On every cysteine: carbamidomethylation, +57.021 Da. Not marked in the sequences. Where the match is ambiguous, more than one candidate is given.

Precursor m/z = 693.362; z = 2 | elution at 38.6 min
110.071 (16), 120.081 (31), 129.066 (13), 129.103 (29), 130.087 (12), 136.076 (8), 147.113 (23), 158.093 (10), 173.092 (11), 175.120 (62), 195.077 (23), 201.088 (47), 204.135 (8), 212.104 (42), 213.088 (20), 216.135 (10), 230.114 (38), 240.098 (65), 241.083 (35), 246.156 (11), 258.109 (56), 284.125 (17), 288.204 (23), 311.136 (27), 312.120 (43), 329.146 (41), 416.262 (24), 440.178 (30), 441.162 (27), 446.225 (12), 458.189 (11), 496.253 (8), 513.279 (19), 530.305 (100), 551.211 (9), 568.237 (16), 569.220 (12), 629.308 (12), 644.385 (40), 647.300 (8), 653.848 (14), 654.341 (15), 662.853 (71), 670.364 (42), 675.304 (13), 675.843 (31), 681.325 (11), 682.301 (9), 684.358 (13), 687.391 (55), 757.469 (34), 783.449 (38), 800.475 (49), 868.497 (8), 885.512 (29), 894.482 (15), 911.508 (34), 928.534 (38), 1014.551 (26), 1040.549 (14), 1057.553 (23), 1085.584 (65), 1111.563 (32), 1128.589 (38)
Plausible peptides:
#1 QEAEQLR[Deamidated]NQIR (0.85)
#2 QEAEQLRN[Deamidated]QIR (0.10)
Same sequence; the site is what is uncertain.
Modifications: citrullination on R7 | Protein: Guanine nucleotide-binding protein G(I)/G(S)/G(T) subunit beta-2 (GNB2, P62879) | Location: 9-19 | Measured neutral mass: 1384.709 Da | Residues the ladder does not order: Q1-E2
Interpreted peaks, taking the likeliest candidate:
y1 175.120
y2 288.204
y3 416.262
y4 530.305
y5 687.391
y6 800.475
y7 928.534
b2 258.109
b3 329.146
b4 458.189
y1-NH3 158.093
y4-NH3 513.279
y5-NH3 670.364
y6-NH3 783.449
y7-NH3 911.508
y8-NH3 1040.549
b2-H2O 240.098
b2-NH3 241.083
b3-H2O 311.136
b3-NH3 312.120
b4-H2O 440.178
b4-NH3 441.162
b5-H2O 568.237
b5-NH3 569.220
b6-H2O 681.325
b6-NH3 682.301
a2 230.114
prec-H2O(2+) 684.358
int EA-CO 173.092
int EA 201.088

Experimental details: Material from Homo sapiens was analysed. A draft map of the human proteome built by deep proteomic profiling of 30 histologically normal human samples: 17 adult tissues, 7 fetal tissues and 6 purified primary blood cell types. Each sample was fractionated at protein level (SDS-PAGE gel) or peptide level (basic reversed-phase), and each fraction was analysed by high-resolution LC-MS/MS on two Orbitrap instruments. The sample: clinical group: histologically normal; time: adult; material: spinal cord; extract: SDS-PAGE gel protein fractionation; method: gel fractionation, LTQ Orbitrap Elite; fraction: 18. Proteins were subjected to digestion with trypsin. The data were collected using HCD fragmentation.